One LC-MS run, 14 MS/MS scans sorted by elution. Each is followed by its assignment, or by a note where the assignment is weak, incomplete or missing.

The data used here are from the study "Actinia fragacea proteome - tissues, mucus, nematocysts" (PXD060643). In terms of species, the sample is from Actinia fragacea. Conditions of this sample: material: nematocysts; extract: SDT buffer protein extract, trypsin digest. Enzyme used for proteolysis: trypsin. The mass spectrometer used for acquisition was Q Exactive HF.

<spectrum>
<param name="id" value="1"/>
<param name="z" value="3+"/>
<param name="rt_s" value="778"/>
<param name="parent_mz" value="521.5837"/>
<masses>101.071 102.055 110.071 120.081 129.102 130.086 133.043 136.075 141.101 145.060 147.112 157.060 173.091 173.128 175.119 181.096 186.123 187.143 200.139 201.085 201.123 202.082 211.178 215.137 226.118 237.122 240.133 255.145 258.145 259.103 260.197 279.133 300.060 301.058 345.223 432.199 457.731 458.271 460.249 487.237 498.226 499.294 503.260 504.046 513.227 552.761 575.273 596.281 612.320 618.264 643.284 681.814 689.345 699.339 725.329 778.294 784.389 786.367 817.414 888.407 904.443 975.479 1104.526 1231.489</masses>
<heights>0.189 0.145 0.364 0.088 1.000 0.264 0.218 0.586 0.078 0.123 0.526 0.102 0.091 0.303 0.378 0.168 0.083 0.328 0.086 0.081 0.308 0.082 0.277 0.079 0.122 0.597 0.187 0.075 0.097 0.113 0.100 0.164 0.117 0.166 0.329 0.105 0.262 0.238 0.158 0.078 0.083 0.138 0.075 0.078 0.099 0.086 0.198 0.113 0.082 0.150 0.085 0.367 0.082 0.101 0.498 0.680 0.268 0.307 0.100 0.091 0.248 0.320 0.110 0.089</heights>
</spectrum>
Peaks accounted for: no ion series assigned
Likeliest peptide: unknown
Measured neutral mass: 1561.729 Da

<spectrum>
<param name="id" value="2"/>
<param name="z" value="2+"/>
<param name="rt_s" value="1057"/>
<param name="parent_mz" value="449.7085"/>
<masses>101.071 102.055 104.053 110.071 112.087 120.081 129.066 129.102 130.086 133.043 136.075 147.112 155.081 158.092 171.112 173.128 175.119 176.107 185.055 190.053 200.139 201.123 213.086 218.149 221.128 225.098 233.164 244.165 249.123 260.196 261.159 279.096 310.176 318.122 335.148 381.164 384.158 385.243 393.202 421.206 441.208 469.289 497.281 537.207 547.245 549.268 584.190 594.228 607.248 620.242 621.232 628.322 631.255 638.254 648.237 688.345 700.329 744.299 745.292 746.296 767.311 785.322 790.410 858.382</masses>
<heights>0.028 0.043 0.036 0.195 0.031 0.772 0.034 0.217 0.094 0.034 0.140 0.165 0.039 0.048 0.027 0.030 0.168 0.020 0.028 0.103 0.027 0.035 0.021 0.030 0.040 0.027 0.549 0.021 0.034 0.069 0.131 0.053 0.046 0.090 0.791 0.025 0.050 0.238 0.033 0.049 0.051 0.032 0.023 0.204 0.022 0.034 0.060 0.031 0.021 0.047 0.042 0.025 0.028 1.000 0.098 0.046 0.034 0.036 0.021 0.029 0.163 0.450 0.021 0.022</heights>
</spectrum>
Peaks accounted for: 175.12 is y1, 335.15 is y2, 537.21 is y4, 638.25 is y5, 785.32 is y6, 261.16 is b2, 158.09 is y1-NH3, 318.12 is y2-NH3, 620.24 is y5-H2O, 621.23 is y5-NH3, 767.31 is y6-H2O, 384.16 is y6-H2O 2+, 233.16 is a2, 221.13 is internal FT-CO, 249.12 is internal FT, 112.09 is immonium R-NH3, 120.08 is immonium F, 133.04 is immonium C(cam)
Likeliest peptide: IFTSDC[Carbamidomethyl]R (0.90)
Calculated monoisotopic mass: 897.4015 Da | Precursor mass error: +1.1 ppm | Share of listed intensity explained: 65% | Measured neutral mass: 897.402 Da | Order taken from the database: S4-D5

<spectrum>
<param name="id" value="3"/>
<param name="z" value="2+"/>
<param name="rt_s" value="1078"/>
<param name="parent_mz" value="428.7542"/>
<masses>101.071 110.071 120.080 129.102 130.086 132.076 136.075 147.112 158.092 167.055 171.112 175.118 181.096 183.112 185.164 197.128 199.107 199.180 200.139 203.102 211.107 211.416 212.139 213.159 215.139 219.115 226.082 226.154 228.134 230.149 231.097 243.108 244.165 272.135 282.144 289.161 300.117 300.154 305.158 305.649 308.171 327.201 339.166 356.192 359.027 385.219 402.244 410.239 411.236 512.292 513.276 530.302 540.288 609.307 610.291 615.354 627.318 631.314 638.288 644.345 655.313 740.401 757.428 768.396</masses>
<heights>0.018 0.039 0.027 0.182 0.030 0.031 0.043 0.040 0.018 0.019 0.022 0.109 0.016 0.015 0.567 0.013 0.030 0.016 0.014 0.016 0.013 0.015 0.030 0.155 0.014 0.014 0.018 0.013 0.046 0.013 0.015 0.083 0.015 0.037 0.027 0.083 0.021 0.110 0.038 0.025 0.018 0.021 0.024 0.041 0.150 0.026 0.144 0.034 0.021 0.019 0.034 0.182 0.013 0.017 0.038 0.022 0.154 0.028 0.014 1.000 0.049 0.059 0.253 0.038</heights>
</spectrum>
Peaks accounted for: 175.12 is y1, 289.16 is y2, 644.35 is y5, 757.43 is y6, 213.16 is b2, 158.09 is y1-NH3, 272.14 is y2-NH3, 627.32 is y5-NH3, 740.40 is y6-NH3, 185.16 is a2, 200.14 is internal IN-CO, 228.13 is internal IN, 356.19 is internal QIN, 101.07 is immonium Q
Likeliest peptide: VLQINNR (0.40); or VLQNINR (0.10)
These differ by one swap of neighbours.
Measured neutral mass: 855.494 Da

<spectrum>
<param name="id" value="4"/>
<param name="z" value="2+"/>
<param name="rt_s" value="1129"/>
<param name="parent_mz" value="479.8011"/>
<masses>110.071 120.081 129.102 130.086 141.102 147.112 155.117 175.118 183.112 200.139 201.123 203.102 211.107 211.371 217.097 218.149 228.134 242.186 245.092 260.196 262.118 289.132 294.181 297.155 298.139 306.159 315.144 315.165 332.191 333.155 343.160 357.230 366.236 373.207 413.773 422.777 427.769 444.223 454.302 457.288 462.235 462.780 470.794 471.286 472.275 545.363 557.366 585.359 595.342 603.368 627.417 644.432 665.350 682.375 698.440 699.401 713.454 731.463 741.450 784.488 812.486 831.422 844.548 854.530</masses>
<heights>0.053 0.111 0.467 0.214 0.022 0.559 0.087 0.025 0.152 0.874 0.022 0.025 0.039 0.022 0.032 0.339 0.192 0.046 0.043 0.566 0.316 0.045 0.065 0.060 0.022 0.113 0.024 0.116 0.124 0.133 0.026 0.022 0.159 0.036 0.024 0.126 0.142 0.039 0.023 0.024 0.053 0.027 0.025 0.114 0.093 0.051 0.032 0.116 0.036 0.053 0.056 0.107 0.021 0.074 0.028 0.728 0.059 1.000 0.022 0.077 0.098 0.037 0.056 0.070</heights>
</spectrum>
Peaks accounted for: 147.11 is y1, 260.20 is y2, 644.43 is y6, 731.46 is y7, 366.24 is y7 2+, 228.13 is b2, 315.17 is b3, 699.40 is b7, 812.49 is b8, 129.10 is y1-H2O, 130.09 is y1-NH3, 242.19 is y2-H2O, 713.45 is y7-H2O, 357.23 is y7-H2O 2+, 211.11 is b2-NH3, 297.16 is b3-H2O, 298.14 is b3-NH3, 682.38 is b7-NH3, 200.14 is a2, 784.49 is a8, 470.79 is parent-H2O 2+, 471.29 is parent-NH3 2+
Likeliest peptide: LNSTILGLK (0.35)
Measured neutral mass: 957.588 Da

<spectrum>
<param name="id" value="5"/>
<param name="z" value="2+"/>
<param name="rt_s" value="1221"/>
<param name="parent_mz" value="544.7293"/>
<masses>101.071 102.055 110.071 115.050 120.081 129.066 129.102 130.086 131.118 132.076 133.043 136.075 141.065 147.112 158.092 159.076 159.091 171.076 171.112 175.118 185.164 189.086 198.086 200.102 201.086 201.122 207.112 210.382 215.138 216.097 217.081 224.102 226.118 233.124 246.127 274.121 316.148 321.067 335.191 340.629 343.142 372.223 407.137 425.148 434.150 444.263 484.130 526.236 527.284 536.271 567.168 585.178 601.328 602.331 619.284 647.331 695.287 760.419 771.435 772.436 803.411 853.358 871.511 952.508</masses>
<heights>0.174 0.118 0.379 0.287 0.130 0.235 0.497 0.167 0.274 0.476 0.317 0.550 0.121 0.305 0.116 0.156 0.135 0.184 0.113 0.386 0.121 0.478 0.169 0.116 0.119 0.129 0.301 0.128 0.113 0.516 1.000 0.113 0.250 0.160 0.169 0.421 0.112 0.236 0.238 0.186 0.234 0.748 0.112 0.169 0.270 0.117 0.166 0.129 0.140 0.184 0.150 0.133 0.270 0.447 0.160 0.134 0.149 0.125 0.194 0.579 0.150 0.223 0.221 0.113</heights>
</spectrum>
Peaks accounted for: no ion series assigned
Likeliest peptide: not identified
Measured neutral mass: 1087.444 Da

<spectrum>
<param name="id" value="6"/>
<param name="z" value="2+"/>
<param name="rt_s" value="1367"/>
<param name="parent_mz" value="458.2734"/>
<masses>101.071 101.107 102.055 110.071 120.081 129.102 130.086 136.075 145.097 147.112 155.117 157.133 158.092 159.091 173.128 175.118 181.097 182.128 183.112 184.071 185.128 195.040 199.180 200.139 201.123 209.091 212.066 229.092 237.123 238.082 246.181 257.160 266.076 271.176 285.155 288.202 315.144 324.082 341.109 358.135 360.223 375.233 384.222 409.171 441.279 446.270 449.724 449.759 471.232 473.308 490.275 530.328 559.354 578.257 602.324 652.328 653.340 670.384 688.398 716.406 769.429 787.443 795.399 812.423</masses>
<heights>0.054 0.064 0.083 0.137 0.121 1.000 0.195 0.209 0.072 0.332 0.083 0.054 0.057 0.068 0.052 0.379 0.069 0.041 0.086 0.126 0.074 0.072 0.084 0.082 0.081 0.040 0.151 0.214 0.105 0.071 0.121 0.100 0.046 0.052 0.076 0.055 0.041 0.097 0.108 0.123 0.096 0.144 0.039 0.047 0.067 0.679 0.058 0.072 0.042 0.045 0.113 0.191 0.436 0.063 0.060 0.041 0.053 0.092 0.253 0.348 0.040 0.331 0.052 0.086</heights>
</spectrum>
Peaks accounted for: no ion series assigned
Likeliest peptide: none found
Measured neutral mass: 914.532 Da

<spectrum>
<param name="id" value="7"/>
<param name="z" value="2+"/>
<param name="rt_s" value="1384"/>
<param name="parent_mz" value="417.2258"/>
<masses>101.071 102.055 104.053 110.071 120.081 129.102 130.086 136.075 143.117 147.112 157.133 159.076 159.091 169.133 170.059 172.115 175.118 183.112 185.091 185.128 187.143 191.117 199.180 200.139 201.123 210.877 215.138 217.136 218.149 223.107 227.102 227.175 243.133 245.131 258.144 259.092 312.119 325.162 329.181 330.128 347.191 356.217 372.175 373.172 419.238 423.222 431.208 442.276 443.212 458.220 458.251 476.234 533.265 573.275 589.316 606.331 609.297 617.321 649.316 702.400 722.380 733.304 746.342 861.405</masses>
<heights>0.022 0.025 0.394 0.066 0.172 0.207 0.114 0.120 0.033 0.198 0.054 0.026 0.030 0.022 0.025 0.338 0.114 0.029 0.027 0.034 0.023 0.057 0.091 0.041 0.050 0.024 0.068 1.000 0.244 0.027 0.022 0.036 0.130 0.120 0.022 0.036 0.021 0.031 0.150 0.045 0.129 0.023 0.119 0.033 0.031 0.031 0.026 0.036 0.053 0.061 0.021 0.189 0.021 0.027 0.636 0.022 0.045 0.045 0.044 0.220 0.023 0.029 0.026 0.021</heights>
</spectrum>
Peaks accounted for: 147.11 is y1, 218.15 is y2, 347.19 is y3, 476.23 is y4, 589.32 is y5, 702.40 is y6, 245.13 is b2, 129.10 is y1-H2O, 130.09 is y1-NH3, 200.14 is y2-H2O, 201.12 is y2-NH3, 329.18 is y3-H2O, 458.22 is y4-H2O, 217.14 is a2, 199.18 is internal II-CO, 215.14 is internal IE-CO, 227.18 is internal II, 243.13 is internal IE, 259.09 is internal EE, 312.12 is internal EEA-H2O, 330.13 is internal EEA, 356.22 is internal IIE, 372.18 is internal IEE, 443.21 is internal IEEA, 102.06 is immonium E, 104.05 is immonium M
Likeliest peptide: MIIEEAK (0.95)
Calculated monoisotopic mass: 832.4364 Da | Precursor mass error: +0.7 ppm | Share of listed intensity explained: 71% | Measured neutral mass: 832.437 Da | Order taken from the database: none

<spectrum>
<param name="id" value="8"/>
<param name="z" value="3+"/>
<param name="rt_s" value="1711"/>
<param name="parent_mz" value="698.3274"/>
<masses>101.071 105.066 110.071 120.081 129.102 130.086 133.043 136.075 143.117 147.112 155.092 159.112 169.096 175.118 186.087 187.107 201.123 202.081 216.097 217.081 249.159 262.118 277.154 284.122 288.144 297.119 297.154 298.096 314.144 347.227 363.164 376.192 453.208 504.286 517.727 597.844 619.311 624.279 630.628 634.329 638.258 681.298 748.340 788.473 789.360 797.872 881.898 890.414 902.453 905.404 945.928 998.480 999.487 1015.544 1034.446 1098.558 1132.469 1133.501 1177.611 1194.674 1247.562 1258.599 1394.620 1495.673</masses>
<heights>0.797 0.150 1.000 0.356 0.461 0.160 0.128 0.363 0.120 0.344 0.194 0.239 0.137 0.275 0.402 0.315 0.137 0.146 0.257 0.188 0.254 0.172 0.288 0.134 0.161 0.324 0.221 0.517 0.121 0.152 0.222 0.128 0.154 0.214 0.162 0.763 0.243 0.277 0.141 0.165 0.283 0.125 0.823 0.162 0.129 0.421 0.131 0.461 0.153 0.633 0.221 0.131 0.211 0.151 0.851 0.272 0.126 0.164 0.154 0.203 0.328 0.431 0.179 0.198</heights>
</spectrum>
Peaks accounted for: no ion series assigned
Likeliest peptide: unidentified
Measured neutral mass: 2091.960 Da

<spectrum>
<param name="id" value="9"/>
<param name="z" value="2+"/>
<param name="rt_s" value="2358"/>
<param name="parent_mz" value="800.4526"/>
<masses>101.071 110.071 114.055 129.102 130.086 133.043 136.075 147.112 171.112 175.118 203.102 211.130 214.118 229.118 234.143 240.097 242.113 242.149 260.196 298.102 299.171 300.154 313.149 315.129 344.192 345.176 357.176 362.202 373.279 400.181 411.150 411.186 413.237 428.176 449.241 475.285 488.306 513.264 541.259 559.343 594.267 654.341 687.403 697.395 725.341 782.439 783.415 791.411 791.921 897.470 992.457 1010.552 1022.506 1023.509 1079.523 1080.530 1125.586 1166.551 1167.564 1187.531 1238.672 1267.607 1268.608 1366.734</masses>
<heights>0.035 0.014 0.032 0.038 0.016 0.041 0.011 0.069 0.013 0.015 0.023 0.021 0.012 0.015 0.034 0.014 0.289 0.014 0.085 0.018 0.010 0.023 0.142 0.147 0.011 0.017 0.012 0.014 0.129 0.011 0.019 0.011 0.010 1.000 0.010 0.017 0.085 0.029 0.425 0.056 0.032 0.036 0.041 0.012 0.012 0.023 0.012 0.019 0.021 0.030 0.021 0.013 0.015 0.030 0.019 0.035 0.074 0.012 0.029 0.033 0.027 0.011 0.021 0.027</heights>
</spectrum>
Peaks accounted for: no ion series assigned
Likeliest peptide: none found
Measured neutral mass: 1598.891 Da
Seems to contain ions of: RVAQLEAEIDIQSK [z=2] - 147.11 is y1, 234.14 is y2, 362.20 is y3, 475.29 is y4, 697.40 is b6, 1125.59 is b10, 1238.67 is b11, 1366.73 is b12

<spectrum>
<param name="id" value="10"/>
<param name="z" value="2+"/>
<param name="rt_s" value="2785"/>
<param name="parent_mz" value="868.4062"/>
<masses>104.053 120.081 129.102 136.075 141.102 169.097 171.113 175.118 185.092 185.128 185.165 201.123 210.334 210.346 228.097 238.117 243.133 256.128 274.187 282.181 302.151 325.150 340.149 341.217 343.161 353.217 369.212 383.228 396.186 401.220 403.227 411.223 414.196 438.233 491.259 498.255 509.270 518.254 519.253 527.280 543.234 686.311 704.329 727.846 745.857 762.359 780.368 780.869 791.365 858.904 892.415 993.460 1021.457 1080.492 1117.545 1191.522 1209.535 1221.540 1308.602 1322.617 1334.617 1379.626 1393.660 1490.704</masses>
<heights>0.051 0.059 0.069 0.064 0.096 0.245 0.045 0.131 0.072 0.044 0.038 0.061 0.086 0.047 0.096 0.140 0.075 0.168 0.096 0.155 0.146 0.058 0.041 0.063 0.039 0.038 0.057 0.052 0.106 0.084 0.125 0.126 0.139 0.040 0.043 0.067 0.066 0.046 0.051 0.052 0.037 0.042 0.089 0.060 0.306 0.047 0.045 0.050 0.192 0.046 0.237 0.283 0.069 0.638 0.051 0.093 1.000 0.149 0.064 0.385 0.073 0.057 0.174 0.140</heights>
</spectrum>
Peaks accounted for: no ion series assigned
Likeliest peptide: none found
Measured neutral mass: 1734.798 Da

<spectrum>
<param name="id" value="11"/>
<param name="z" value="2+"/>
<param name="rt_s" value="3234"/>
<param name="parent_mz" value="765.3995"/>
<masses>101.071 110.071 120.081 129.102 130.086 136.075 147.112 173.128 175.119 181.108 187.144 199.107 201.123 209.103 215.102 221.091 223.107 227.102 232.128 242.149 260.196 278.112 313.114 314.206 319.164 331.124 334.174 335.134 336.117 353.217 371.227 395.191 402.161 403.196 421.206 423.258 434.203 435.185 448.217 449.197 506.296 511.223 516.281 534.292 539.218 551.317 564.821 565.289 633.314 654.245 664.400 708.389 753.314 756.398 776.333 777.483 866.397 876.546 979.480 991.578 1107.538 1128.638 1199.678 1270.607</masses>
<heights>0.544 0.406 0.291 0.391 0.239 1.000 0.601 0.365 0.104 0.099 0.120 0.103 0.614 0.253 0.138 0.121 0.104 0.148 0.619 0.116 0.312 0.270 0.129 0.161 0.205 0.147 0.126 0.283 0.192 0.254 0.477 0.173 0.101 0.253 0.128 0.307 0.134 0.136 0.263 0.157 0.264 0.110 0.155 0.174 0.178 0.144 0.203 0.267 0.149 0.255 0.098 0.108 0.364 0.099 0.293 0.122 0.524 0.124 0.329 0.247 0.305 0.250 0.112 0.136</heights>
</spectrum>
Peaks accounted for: no ion series assigned
Likeliest peptide: none found
Measured neutral mass: 1528.784 Da

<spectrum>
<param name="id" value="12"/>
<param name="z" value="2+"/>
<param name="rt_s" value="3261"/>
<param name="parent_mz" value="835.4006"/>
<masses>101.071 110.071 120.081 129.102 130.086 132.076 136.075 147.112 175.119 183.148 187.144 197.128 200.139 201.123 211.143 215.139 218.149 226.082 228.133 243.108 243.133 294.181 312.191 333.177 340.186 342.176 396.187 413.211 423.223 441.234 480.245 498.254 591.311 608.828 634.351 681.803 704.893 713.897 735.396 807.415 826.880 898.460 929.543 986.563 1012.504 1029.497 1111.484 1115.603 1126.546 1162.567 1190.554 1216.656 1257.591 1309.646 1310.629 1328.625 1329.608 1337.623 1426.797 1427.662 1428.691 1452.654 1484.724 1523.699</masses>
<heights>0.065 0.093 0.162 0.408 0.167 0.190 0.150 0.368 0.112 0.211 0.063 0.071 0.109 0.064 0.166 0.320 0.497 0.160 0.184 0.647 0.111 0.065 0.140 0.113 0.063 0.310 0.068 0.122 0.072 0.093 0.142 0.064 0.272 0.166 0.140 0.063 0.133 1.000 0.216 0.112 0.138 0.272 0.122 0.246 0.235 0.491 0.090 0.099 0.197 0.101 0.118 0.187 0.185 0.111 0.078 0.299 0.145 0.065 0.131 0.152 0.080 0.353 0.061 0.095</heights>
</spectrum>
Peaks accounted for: no ion series assigned
Likeliest peptide: no confident match
Measured neutral mass: 1668.787 Da
Seems to contain ions of: VQEDPEHALNNNIMYTGLTTSR [z=3] - 175.12 is y1, 228.13 is b2, 634.35 is y6, 735.40 is y7, 898.46 is y8, 1029.50 is y9, 1484.72 is y13

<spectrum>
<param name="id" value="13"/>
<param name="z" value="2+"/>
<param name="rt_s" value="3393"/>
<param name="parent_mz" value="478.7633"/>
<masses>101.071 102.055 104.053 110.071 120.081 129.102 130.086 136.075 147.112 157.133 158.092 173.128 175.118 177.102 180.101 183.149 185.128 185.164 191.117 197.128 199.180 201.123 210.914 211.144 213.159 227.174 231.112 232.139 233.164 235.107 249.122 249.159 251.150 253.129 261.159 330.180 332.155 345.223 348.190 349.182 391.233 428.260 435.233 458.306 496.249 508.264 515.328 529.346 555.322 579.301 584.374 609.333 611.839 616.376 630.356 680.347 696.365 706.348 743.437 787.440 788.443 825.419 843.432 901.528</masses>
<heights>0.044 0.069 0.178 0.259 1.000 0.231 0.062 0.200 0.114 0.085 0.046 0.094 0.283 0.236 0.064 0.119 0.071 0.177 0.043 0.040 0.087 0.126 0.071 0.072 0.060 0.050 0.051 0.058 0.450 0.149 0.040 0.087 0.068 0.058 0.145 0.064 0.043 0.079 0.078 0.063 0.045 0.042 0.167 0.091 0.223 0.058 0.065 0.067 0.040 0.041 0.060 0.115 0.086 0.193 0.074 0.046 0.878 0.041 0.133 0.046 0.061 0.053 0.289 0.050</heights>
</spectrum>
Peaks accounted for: 175.12 is y1, 349.18 is y3, 496.25 is y4, 609.33 is y5, 696.37 is y6, 843.43 is y7, 261.16 is b2, 348.19 is b3, 158.09 is y1-NH3, 332.16 is y3-NH3, 825.42 is y7-H2O, 330.18 is b3-H2O, 233.16 is a2, 173.13 is internal SI-CO, 201.12 is internal SI, 235.11 is internal FS, 120.08 is immonium F
Likeliest peptide: IFSIFSSR (0.95)
Calculated monoisotopic mass: 955.5127 Da | Precursor mass error: -0.7 ppm | Share of listed intensity explained: 50% | Measured neutral mass: 955.512 Da | Order taken from the database: none

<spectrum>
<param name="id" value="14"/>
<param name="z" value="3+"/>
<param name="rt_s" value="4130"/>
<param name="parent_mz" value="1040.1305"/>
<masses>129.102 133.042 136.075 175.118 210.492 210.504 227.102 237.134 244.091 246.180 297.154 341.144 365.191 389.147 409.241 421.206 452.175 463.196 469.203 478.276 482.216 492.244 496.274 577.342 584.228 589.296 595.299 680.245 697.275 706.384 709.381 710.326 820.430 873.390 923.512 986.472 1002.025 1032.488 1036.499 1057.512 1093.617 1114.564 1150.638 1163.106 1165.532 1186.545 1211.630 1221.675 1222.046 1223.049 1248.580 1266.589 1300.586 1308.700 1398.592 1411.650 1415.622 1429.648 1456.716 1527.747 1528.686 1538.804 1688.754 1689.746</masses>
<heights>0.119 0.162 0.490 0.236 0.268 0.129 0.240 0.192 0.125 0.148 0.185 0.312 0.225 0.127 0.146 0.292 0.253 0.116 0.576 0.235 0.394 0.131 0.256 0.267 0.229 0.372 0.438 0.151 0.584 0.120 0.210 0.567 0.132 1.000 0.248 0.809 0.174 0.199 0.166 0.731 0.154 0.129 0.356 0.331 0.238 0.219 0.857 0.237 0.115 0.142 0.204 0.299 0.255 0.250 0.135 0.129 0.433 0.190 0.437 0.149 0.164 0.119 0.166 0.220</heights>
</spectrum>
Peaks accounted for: no ion series assigned
Likeliest peptide: none found
Measured neutral mass: 3117.370 Da